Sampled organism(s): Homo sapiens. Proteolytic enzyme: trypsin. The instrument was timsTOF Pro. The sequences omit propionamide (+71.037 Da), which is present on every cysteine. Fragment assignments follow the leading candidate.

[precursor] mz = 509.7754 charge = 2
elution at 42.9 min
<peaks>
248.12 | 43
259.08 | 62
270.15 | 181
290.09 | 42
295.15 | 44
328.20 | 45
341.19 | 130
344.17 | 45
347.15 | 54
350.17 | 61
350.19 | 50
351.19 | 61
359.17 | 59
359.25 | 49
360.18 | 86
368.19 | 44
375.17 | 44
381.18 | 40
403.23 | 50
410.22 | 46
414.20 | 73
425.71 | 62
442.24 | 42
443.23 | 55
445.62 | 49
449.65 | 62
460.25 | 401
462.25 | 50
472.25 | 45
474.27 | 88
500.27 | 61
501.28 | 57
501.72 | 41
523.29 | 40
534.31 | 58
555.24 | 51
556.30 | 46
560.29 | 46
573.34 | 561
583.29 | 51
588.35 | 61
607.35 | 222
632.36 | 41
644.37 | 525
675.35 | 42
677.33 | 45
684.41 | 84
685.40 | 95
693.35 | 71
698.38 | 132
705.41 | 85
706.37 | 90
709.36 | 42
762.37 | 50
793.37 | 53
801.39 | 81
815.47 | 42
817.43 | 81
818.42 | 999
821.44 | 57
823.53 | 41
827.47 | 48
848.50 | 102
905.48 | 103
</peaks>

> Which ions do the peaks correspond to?
403.23 [y3 +IDR]; 460.25 [y4 +G]; 573.34 [y5 +L]; 644.37 [y6 +A]; 818.42 [y7 +C]; 375.17 [b3 +SLC]; 442.24 [y4-H2O]; 443.23 [y4-NH3]; 801.39 [y7-NH3]; 359.17 [LCA internal]

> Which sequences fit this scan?
- SLCALGIDR	99%

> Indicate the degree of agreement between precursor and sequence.
+8.4 ppm, based on a calculated m/z of 509.7711.

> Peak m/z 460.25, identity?
The ion y4 gives the peak at m/z 460.25; it corresponds to the last 4 residues (GIDR), charge 1+.

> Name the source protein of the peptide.
G-protein coupled receptor 37-like 1 (GPR37L1, O60883), residues 220 to 228.

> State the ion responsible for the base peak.
m/z 818.42 is identified as y7, representing the last 7 residues (CALGIDR), charge 1+.